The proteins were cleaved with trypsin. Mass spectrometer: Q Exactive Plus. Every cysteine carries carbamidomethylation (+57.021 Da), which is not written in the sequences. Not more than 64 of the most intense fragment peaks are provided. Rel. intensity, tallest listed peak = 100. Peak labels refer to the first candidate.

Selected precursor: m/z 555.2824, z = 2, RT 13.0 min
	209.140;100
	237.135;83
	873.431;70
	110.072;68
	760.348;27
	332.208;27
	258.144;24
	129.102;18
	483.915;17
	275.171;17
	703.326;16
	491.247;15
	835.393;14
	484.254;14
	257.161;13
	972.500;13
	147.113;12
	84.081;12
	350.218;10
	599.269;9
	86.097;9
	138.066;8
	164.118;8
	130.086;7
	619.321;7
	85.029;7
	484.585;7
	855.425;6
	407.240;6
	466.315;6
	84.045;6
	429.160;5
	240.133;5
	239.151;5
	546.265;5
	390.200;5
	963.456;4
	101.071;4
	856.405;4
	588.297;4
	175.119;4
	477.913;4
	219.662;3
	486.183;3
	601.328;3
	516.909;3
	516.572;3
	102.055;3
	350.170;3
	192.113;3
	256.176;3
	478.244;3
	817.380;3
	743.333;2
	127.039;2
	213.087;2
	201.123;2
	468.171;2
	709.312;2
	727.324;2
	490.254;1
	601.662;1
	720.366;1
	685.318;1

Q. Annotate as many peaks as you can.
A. y1 +K (147.11); y2 +Q (275.17); y3 +D (390.20); y4 +T (491.25); y6 +PD (703.33); y7 +G (760.35); y8 +L (873.43); y9 +V (972.50); b2 +HV (237.14); b3 +L (350.22); b4 +G (407.24); b6 +PD (619.32); b7 +T (720.37); b8 +D (835.39); b9 +Q (963.46); y1-18 (129.10); y1-17 (130.09); y2-18 (257.16); y2-17 (258.14); y6-18 (685.32); y8-18 (855.43); y8-17 (856.41); y9-17^2+ (478.24); b3-18 (332.21); b8-18 (817.38); a2 (209.14); internal PD (213.09); internal PDTD (429.16); immonium Q-17 (84.05); immonium K-17 (84.08); immonium L/I (86.10); immonium Q (101.07); immonium H (110.07)

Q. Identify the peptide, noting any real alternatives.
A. HVLGPDTDQK
Assignment confidence: very high

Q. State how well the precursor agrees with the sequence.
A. The mass error is -0.9 ppm, as the calculated m/z is 555.2829.